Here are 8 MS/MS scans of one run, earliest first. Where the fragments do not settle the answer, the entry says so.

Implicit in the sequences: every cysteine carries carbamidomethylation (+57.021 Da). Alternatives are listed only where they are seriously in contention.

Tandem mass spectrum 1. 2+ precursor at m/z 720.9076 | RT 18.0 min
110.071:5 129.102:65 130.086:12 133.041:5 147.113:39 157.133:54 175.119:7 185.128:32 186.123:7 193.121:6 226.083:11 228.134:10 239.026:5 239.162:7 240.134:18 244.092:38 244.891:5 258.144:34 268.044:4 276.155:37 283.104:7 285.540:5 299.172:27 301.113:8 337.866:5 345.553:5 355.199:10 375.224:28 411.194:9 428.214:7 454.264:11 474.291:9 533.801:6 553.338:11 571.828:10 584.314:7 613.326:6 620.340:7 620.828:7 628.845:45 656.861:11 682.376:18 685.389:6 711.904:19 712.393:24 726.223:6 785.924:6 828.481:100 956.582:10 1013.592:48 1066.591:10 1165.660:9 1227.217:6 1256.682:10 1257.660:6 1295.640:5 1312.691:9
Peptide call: ALNEGKPEKVVEK
Reliability: 99%
PTMs: none
Monoisotopic mass: 1439.7984 Da
Explained intensity: 84%
Measured neutral mass: 1439.801 Da
Cleavage: one end was not made by the enzyme
Order not fixed by the main ion series: P7-K9
Assigned peaks: 129.102 is y1-H2O; 130.086 is y1-NH3; 147.113 is y1; 157.133 is a2; 185.128 is b2; 186.123 is internal-GK; 226.083 is internal-NE-H2O; 228.134 is internal-LN; 244.092 is internal-NE; 258.144 is y2-H2O; 276.155 is y2; 283.104 is internal-NEG-H2O; 299.172 is b3; 301.113 is internal-NEG; 355.199 is internal-KPE; 375.224 is y3; 428.214 is b4; 454.264 is internal-PEKV; 474.291 is y4; 533.801 is b10++; 553.338 is internal-PEKVV; 571.828 is y10++; 613.326 is b6; 620.340 is y11-NH3++; 628.845 is y11++; 682.376 is internal-PEKVVE; 685.389 is y12++; 711.904 is precursor-H2O++; 712.393 is precursor-NH3++; 828.481 is y7; 956.582 is y8; 1013.592 is y9; 1066.591 is b10; 1165.660 is b11; 1256.682 is y11

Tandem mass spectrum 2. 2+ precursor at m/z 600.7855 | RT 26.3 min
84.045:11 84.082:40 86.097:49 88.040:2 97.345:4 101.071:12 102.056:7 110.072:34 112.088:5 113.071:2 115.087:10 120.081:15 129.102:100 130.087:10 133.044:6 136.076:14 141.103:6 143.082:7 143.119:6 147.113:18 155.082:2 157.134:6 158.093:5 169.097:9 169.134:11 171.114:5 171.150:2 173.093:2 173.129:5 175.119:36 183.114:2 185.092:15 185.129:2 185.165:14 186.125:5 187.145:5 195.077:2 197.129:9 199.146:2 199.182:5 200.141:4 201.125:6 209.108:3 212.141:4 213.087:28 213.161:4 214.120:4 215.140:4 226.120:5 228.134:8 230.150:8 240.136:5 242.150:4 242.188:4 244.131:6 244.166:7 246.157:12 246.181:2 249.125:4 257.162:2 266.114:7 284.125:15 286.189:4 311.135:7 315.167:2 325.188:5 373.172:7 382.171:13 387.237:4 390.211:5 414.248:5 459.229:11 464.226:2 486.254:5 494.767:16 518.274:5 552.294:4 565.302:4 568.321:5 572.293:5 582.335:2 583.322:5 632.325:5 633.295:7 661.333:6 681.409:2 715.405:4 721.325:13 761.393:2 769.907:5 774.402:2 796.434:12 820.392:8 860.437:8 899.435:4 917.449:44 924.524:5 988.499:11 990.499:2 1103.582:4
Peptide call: DPAPVQEW(+31.99)AR
Reliability: 90%
PTMs: dioxidation on W8
Monoisotopic mass: 1199.5571 Da
Explained intensity: 28%
Measured neutral mass: 1199.556 Da
Order not fixed by the main ion series: D1-P2, Q6-E7
Assigned peaks: 84.045 is Imm-E-H2O; 88.040 is a1; 101.071 is Imm-Q; 102.056 is Imm-E; 112.088 is Imm-R-NH3; 158.093 is y1-NH3; 175.119 is y1; 185.092 is a2; 195.077 is b2-H2O; 213.087 is b2; 246.157 is y2; 266.114 is b3-H2O; 284.125 is b3; 325.188 is internal-PVQ; 459.229 is y7++; 464.226 is y3; 721.325 is y5; 820.392 is y6; 899.435 is y7-H2O; 917.449 is y7; 988.499 is y8

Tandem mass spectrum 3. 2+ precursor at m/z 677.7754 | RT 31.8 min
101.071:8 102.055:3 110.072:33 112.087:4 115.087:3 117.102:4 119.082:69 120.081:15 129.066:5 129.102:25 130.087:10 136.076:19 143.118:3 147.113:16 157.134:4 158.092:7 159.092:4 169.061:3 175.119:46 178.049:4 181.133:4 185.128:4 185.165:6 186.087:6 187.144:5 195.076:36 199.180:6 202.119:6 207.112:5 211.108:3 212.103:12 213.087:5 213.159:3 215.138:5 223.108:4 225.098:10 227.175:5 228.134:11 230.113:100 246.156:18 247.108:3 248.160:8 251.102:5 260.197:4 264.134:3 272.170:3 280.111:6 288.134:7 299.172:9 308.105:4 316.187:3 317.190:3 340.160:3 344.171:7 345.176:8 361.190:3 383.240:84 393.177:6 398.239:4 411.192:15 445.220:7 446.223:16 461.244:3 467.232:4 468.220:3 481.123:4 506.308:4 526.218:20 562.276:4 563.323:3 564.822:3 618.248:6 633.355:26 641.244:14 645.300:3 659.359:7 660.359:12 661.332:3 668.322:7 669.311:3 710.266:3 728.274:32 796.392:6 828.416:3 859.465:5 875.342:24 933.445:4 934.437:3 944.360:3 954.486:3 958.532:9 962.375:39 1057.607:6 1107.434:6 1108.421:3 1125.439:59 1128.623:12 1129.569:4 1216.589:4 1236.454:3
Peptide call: TQYSFSDDM(+31.99)TK
Reliability: 90%
PTMs: dioxidation on M9
Monoisotopic mass: 1353.5395 Da
Explained intensity: 41%
Measured neutral mass: 1353.536 Da
Order not fixed by the main ion series: T1-Q2
Assigned peaks: 101.071 is Imm-Q; 120.081 is Imm-F; 129.102 is y1-H2O; 130.087 is y1-NH3; 136.076 is Imm-Y; 147.113 is y1; 202.119 is a2; 212.103 is b2-H2O; 213.087 is b2-NH3; 230.113 is b2; 248.160 is y2; 393.177 is b3; 411.192 is y3; 481.123 is internal-SDDM(+31.99); 526.218 is y4; 618.248 is y10-H2O++; 641.244 is y5; 710.266 is y6-H2O; 728.274 is y6; 875.342 is y7; 944.360 is b8; 962.375 is y8; 1107.434 is y9-H2O; 1108.421 is y9-NH3; 1125.439 is y9

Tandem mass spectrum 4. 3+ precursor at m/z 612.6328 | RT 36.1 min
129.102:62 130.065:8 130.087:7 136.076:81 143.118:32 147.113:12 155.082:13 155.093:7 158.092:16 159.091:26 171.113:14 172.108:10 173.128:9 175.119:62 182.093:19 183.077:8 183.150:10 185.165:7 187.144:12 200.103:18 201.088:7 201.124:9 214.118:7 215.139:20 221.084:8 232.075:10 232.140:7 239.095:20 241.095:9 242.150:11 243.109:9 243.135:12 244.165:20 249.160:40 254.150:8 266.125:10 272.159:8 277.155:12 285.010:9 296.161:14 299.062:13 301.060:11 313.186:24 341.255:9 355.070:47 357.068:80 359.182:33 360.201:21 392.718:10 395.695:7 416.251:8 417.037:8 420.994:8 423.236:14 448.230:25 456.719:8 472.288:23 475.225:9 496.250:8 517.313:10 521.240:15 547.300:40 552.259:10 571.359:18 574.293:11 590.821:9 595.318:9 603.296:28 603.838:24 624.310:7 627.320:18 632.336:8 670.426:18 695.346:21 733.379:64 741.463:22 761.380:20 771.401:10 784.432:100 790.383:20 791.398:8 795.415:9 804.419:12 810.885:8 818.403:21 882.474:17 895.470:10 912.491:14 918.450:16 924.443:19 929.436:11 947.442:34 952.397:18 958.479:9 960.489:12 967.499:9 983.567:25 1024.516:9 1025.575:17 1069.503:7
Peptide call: KIVSDGNGM(+15.99)NAWVAW(+15.99)R
Reliability: 75%
Measured neutral mass: 1834.877 Da
Assigned peaks: 158.092 is y1-NH3; 159.091 is Imm-W; 175.119 is y1; 272.159 is b5++; 341.255 is b3; 359.182 is y2-H2O; 448.230 is y3; 547.300 is y4; 552.259 is b11++; 733.379 is y5; 771.401 is b8; 804.419 is y6; 918.450 is precursor++

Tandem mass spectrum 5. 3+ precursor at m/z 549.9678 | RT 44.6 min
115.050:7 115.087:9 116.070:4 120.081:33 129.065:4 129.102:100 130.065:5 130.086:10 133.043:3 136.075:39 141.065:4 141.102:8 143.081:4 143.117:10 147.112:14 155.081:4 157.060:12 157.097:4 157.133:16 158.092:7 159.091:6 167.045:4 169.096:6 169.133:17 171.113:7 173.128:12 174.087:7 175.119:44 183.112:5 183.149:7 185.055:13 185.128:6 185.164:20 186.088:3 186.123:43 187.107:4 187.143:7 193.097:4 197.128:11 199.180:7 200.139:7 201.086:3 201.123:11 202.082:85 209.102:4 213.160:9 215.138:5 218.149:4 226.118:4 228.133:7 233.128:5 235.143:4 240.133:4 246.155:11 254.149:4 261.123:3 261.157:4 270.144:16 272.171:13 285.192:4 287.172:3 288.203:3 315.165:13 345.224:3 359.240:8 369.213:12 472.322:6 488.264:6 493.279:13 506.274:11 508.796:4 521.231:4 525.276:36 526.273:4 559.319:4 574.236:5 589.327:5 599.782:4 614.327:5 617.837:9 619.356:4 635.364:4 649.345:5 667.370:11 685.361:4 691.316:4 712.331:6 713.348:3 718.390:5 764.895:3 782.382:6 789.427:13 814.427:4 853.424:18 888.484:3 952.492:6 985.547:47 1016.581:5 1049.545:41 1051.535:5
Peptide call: SNIVGKPVAM(+31.99)M(+15.99)LLAR
Reliability: 90%
PTMs: dioxidation on M10 and oxidation on M11
Monoisotopic mass: 1646.8848 Da
Explained intensity: 38%
Measured neutral mass: 1646.882 Da
Order not fixed by the main ion series: S1-N2
Assigned peaks: 158.092 is y1-NH3; 174.087 is a2; 175.119 is y1; 185.055 is b2-NH3; 202.082 is b2; 246.155 is y2; 285.192 is internal-VGK; 287.172 is a3; 315.165 is b3; 359.240 is y3; 472.322 is y4; 493.279 is y9-CH4SO++; 525.276 is y9++; 589.327 is y10++; 617.837 is y11++; 619.356 is y5; 667.370 is y12++; 691.316 is internal-PVAM(+31.99)M(+15.99)L; 718.390 is y6-CH4SO; 782.382 is y6; 789.427 is y7-CH4SO; 853.424 is y7; 952.492 is y8; 985.547 is y9-CH4SO; 1049.545 is y9

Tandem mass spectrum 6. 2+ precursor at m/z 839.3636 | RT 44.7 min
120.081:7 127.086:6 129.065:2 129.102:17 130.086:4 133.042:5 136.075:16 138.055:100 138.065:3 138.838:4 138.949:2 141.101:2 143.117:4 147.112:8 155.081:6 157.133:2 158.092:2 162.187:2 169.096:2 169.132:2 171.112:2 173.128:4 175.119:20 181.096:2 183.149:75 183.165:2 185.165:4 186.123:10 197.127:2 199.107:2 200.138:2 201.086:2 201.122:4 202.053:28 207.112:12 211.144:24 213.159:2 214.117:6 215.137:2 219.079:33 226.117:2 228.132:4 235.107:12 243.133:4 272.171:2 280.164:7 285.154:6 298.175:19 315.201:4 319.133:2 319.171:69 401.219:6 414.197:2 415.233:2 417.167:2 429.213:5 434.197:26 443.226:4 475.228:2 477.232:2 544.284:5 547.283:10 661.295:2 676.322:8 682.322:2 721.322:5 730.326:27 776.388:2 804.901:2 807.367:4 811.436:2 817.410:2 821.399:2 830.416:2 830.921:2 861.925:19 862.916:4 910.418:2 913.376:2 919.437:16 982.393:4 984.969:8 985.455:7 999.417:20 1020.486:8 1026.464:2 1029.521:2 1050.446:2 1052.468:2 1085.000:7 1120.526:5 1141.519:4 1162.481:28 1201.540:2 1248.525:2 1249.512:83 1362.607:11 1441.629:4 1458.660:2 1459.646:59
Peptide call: AM(+15.99)PISYCYEIN(+0.98)GSR
Reliability: 99%
PTMs: oxidation on M2 and deamidation on N11
Monoisotopic mass: 1676.7174 Da
Explained intensity: 59%
Measured neutral mass: 1676.713 Da
Order not fixed by the main ion series: A1-M2, P3-I4, C7-Y8, G12-S13
Assigned peaks: 133.042 is Imm-C(cam); 136.075 is Imm-Y; 155.081 is b2-CH4SO; 158.092 is y1-NH3; 173.128 is internal-IS-CO; 175.119 is y1; 183.149 is internal-PI-CO; 201.122 is internal-IS; 211.144 is internal-PI; 215.137 is internal-EI-CO; 219.079 is b2; 243.133 is internal-EI; 280.164 is internal-PIS-H2O; 298.175 is internal-PIS; 319.171 is y3; 401.219 is a4; 417.167 is y4-NH3; 429.213 is b4; 434.197 is y4; 547.283 is y5; 661.295 is b6-H2O; 676.322 is y6; 721.322 is y12-H2O++; 730.326 is y12++; 807.367 is precursor-CH4SO++; 982.393 is y8-NH3; 999.417 is y8; 1162.481 is y9; 1249.512 is y10; 1441.629 is y12-H2O; 1459.646 is y12

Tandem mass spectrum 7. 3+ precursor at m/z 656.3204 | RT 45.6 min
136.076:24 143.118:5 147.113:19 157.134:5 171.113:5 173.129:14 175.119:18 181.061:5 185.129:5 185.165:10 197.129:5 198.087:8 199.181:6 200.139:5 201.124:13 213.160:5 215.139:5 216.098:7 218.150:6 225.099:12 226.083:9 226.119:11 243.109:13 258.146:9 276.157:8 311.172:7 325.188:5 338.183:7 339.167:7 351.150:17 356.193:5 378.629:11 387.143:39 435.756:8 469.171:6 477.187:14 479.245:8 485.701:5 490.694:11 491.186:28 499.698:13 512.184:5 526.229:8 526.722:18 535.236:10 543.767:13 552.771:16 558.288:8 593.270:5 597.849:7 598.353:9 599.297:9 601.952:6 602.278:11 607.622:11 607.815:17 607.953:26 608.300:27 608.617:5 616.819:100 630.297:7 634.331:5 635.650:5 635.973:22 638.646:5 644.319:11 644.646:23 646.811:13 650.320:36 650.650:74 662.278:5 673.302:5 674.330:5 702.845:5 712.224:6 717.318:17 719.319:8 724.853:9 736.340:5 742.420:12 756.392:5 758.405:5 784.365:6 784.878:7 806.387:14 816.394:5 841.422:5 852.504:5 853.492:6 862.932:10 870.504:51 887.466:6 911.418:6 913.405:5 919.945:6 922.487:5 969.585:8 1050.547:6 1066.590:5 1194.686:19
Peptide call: QNLYTDPQVPIRVEEK and a calcium ion in place of two protons (+37.947 Da), position not fixed by the fragments
Reliability: 90%
Measured neutral mass: 1965.939 Da
Assigned peaks: 136.076 is Imm-Y; 147.113 is y1; 225.099 is b2-H2O; 226.083 is b2-NH3; 243.109 is b2; 258.146 is y2-H2O; 276.157 is y2; 325.188 is internal-PQV; 338.183 is b3-H2O; 339.167 is b3-NH3; 356.193 is b3; 435.756 is y7++; 597.849 is y10++; 598.353 is y10++ 13C; 650.320 is precursor-H2O+++; 650.650 is precursor-NH3+++; 674.330 is y11++; 724.853 is y12++; 806.387 is y13++; 852.504 is y7-H2O; 862.932 is y14++; 870.504 is y7; 919.945 is y15++; 969.585 is y8; 1194.686 is y10

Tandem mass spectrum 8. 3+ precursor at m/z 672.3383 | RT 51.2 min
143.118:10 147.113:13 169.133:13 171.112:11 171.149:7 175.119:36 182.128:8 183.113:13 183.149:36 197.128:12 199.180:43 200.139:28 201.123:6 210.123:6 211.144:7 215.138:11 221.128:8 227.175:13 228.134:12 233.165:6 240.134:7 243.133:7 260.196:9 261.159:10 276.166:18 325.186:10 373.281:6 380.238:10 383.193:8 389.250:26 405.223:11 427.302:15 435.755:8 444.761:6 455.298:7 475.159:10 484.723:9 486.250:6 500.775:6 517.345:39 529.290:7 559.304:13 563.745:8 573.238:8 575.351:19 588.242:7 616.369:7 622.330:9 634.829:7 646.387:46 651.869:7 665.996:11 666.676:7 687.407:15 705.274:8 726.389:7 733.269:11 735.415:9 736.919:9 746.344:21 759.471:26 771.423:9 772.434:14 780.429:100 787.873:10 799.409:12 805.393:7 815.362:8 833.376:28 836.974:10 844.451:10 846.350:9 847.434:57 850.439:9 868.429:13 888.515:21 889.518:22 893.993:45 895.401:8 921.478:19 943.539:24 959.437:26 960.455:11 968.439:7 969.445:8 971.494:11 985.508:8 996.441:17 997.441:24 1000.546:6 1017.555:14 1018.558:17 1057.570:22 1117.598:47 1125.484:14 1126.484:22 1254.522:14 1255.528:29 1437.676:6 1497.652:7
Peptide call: FTRPEDSYEELEKLTR via the M+2 peak
Reliability: 99%
PTMs: none
Monoisotopic mass: 2011.9851 Da
Explained intensity: 33%
Measured neutral mass: 2013.993 Da (M+2 peak)
Order not fixed by the main ion series: F1-R3, P4-D6
Assigned peaks: 175.119 is y1; 221.128 is a2; 276.166 is y2; 380.238 is y6++; 389.250 is y3; 405.223 is b3; 435.755 is y7-H2O++; 444.761 is y7++; 517.345 is y4; 646.387 is y5; 665.996 is precursor-NH3+++; 746.344 is b6; 759.471 is y6; 815.362 is b7-H2O; 833.376 is b7; 888.515 is y7; 889.518 is y7 13C; 968.439 is a8; 969.445 is a8 13C; 996.441 is b8; 997.441 is b8 13C; 1017.555 is y8; 1018.558 is y8 13C; 1125.484 is b9; 1126.484 is b9 13C; 1254.522 is b10; 1255.528 is b10 13C

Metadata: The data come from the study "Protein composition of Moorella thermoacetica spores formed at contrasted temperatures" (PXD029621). The sample was obtained from Moorella thermoacetica ATCC 39073. The study asks how sporulation temperature affects the structure and protein composition of Moorella thermoacetica spores. Spores were produced at the optimal (55 °C) or low-limit (45 °C) temperature, and total spore protein extracts were compared by label-free shotgun proteomics on three biological replicates per temperature. Conditions of this sample: strain: ATCC 39073; material: spores; treatment: sporulation at 55 °C; medium: meat liver agar; extract: total spore protein extract. Proteins were cut into peptides with trypsin. Acquired on Exactive Plus with HCD.